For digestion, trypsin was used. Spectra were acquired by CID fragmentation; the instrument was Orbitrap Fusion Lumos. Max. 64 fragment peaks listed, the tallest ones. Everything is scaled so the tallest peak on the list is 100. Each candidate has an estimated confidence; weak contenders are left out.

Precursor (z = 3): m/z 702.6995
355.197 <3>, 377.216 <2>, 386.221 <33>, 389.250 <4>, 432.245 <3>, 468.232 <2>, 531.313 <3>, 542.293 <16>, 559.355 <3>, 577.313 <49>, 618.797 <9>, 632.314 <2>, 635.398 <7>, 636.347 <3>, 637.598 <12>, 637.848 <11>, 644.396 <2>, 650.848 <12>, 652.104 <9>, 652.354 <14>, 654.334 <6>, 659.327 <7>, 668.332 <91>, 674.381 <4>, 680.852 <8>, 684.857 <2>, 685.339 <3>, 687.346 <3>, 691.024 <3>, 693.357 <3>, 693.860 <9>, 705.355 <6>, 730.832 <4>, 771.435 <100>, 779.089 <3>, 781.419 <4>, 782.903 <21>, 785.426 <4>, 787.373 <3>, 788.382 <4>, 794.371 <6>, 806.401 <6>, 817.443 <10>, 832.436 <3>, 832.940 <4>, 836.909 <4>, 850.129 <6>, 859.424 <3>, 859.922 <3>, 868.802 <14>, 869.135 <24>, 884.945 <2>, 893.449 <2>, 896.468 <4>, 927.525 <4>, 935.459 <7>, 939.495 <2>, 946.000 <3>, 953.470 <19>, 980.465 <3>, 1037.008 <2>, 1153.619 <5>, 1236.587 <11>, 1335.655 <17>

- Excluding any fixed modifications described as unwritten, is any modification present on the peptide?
  No, nothing to report.

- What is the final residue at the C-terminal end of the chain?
  R, arginine.

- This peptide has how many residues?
  It has 19 residues.

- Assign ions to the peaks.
  389.250 is y3 | 559.355 is y5 | 674.381 is y6 | 771.435 is y7 | 386.221 is y7^2+ | 927.525 is y9 | 1153.619 is y11 | 577.313 is y11^2+ | 650.848 is y12^2+ | 782.903 is y14^2+ | 832.436 is y15^2+ | 896.468 is y16^2+ | 946.000 is y17^2+ | 542.293 is b5 | 705.355 is b6 | 806.401 is b7 | 953.470 is b8 | 1236.587 is b11 | 1335.655 is b12 | 377.216 is y7-H2O^2+ | 687.346 is b6-H2O | 935.459 is b8-H2O | 832.940 is y15^2+ iso1

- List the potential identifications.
  NTVQVYTFPEGVPDGILTR
Certainty: very high, 99%
Alternatives: -

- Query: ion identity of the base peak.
  Assignment for m/z 771.435: y7, i.e. the last 7 residues (PDGILTR), charge 1+.

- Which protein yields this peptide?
  WD repeat and HMG-box DNA-binding protein 1 (Wdhd1, P59328), residues 74 to 92.

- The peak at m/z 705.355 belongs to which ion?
  m/z: 705.355 | Ion: b6 | Description: the first 6 residues (NTVQVY), charge 1+

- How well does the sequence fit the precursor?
  Error -1.3 ppm vs. calculated m/z 702.7004.